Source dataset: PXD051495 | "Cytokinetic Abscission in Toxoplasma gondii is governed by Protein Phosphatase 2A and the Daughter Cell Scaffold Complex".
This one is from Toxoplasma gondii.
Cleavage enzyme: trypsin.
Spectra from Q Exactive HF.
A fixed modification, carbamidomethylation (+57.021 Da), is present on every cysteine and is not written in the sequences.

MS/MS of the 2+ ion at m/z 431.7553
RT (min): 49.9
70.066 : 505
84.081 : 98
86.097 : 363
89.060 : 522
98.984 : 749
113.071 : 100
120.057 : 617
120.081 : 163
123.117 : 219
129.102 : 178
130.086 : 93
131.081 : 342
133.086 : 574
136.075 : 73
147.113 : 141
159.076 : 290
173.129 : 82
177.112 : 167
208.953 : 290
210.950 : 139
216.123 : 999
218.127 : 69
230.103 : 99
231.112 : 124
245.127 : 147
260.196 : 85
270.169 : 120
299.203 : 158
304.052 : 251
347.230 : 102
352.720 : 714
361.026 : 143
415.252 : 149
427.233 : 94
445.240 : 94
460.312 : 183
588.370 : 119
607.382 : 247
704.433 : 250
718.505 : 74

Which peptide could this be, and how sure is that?
ASPFLSLK
Match confidence: 0.99

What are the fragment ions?
147.113 [y1]; 260.196 [y2]; 347.230 [y3]; 460.312 [y4]; 607.382 [y5]; 704.433 [y6]; 352.720 [y6²⁺]; 159.076 [b2]; 129.102 [y1-H2O]; 130.086 [y1-NH3]; 131.081 [a2]; 70.066 [imm(P)]; 84.081 [imm(K-NH3)]; 86.097 [imm(L/I)]; 120.081 [imm(F)]

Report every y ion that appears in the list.
y1, y2, y3, y4, y5 and y6.

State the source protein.
Sarcalumenin/eps15 family protein (TGME49_231210, A0A125YPI0), residues 419 to 426.

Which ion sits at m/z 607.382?
The peak at m/z 607.382 is the ion y5, which here means the last 5 residues (FLSLK), charge 1+.

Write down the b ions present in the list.
b2.